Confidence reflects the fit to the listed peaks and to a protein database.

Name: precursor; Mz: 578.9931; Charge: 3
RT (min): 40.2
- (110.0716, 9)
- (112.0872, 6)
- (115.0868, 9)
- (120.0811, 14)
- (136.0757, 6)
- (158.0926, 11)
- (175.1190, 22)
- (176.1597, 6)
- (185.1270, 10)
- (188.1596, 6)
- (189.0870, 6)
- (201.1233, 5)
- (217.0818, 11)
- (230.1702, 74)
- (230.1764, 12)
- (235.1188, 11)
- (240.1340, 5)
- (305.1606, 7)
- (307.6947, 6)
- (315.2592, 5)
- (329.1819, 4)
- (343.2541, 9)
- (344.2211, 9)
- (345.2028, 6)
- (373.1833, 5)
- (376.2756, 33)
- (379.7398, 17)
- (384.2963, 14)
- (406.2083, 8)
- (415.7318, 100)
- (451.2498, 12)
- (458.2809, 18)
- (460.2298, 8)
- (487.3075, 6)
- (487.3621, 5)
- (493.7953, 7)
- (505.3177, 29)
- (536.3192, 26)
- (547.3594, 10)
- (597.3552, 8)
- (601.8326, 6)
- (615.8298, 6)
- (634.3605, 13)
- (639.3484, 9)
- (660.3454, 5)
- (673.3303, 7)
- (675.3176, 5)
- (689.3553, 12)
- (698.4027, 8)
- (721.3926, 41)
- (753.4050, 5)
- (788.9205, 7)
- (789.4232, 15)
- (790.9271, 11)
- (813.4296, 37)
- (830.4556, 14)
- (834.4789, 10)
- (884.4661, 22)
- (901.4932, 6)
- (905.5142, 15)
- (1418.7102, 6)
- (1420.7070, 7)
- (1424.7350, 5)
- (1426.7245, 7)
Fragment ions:
y1 376.2756
y2 505.3177
y3 634.3605
y4 721.3926
y5 834.4789
y6 905.5142
y9(2+) 639.3484
b1 343.2541
b2 458.2809
b3(2+) 307.6947
b5 830.4556
b5(2+) 415.7318
b6 901.4932
b6(2+) 451.2498
b9(2+) 615.8298
y2-18 487.3075
b3-17 597.3552
b4-17 698.4027
b5-17 813.4296
b6-17 884.4661
a1 315.2592
int. AI 185.1270
int. TD-28 189.0870
int. IS 201.1233
int. TD 217.0818
int. DRT 373.1833
R-17 immonium 112.0872
cleaved tag 230.1702
Candidate: [+229.1629]-IDRTDAISEEK[+229.1629], probability 99%
Calculated mass: 1733.9565 Da; Backbone bonds with an ion: 9 of 10; From protein: Small COPII coat GTPase SAR1A (SAR1A, Q9NR31); Residues: 136-146; Taxon: Homo sapiens; Neutral mass: 1733.957 Da; Order not shown by the fragments: T4-D5

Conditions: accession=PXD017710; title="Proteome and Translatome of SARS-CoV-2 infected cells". Sample source (organism): Homo sapiens. Conditions of this sample: run type: fraction series; material: cells; fraction: 2. Protein digestion was performed with trypsin. Precursors were fragmented using HCD; instrument: Q Exactive HF.